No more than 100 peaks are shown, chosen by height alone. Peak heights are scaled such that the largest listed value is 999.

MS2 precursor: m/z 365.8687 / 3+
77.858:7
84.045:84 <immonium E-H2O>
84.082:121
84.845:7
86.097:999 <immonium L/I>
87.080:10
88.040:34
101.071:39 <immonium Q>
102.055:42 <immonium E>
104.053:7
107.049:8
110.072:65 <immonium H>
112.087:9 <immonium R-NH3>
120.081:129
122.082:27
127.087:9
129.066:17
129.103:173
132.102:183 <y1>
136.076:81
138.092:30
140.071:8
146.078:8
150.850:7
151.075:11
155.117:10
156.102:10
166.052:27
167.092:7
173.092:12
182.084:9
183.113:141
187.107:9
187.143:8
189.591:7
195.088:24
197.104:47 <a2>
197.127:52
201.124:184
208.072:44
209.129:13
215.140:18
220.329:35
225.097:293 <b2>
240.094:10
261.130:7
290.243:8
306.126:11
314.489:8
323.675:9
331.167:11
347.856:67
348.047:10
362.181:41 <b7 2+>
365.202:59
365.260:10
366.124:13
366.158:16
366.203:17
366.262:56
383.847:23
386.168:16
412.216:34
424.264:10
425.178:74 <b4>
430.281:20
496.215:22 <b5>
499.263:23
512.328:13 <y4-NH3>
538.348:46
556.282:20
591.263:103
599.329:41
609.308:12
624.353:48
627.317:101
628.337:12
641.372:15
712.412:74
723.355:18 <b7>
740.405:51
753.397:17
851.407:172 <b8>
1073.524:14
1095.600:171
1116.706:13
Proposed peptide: SHAEAARQLL
Certainty: very strong
Other candidates: none
Modified residues: none; Molecular formula: C46H78N16O15; Monoisotopic mass: 1094.5833 Da; Matched intensity: 46%; Bond coverage: 6 of 9; From protein: t-SNARE domain-containing protein 1 (TSNARE1, Q96NA8); Position in protein: 466-475; Precursor neutral mass: 1094.584 Da

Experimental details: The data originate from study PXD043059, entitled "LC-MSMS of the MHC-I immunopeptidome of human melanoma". Species sampled: Homo sapiens. The peptides were not produced by a protease digestion step. Spectra from orbitrap.